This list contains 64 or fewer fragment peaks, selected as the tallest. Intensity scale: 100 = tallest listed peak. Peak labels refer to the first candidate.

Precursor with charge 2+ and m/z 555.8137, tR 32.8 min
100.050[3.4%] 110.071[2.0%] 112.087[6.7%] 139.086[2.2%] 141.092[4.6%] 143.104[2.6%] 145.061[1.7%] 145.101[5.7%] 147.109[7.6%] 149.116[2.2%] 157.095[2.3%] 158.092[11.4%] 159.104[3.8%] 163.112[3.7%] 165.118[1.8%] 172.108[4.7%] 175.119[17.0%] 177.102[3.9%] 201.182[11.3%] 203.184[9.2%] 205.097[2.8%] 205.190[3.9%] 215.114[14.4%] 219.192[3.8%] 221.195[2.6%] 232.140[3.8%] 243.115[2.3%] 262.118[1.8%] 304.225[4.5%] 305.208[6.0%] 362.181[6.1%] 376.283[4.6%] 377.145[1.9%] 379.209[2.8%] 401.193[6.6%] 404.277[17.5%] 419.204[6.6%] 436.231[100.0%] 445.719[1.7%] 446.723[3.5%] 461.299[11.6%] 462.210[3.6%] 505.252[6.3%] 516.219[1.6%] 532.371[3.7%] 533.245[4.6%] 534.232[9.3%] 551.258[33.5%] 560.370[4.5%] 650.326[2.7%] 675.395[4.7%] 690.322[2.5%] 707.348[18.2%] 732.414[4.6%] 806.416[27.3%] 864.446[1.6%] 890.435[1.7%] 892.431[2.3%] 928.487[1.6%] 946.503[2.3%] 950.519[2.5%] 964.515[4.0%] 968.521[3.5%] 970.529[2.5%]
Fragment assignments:
y1+: 175.119
y2+: 232.140
y3+: 379.209
y4+: 436.231
y5+: 551.258
y6+: 650.326
y7+: 707.348
b1+: 404.277
b2+: 461.299
b3+: 560.370
b4+: 675.395
b5+: 732.414
y1-NH3+: 158.092
y2-NH3+: 215.114
y3-NH3+: 362.181
y4-NH3+: 419.204
y5-NH3+: 534.232
y7-NH3+: 690.322
a1+: 376.283
a3+: 532.371
int. GV: 157.095
int. GF-CO: 177.102
int. GF: 205.097
int. GFG: 262.118
int. N[Deamidated]GFG: 377.145
R-NH3 immonium: 112.087
Possible sequences:
#1 [iTRAQ8plex]-VGVN[Deamidated]GFGR [confident, 99%]
Mods: an iTRAQ 8-plex tag on the N-terminus and deamidation on N4
Mass error: -0.7 ppm
Matched intensity: 64%
Bonds covered: 7 of 7

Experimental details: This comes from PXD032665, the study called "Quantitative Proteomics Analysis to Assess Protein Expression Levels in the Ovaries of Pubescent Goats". The sample comes from Capra hircus. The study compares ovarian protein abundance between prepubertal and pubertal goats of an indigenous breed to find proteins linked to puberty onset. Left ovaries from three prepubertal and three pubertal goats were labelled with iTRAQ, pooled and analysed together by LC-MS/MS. The peptides result from digestion with trypsin. The instrument was Q Exactive HF.